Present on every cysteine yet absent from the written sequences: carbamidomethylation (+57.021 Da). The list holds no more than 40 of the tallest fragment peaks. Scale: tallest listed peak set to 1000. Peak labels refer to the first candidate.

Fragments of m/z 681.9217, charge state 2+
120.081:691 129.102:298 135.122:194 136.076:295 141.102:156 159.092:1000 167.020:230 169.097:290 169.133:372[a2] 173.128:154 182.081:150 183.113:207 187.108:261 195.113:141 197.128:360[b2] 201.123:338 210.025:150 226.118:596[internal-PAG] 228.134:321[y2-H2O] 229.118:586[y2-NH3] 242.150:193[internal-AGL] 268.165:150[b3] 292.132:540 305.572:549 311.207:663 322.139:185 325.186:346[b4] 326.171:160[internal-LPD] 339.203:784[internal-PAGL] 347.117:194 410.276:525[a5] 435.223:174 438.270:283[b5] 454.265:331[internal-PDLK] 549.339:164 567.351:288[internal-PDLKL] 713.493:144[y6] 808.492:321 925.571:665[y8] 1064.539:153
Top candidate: VPAGLPDLKLLQV
How sure: fairly high, 85%
Chemical formula: C64H111N15O17 | Calculated mass: 1361.8282 Da | Precursor error: +0.4 ppm | Source protein: Biglycan (Bgn, P28653) | Location: 293-305 | Taxon: Mus musculus | Observed mass: 1361.829 Da | Termini: one end was not made by the enzyme | Order not fixed by the main ion series: V1-P2, P6-D7, L8-V13

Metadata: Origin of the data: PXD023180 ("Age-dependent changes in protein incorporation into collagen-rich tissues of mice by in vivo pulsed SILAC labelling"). The material is from Mus musculus. Male mice were fed a heavy-lysine SILAC diet for 3-week pulses at different ages (weaning to 7 weeks, with or without a 3-week light chase; 12–15 weeks; 42–45 weeks). The study measured new protein incorporation into cartilage, bone, skin and plasma to follow proteome turnover during skeletal growth and ageing. Recorded for this sample: treatment: pulsed SILAC heavy lysine diet. Cleavage enzyme: trypsin. Ions fragmented via HCD.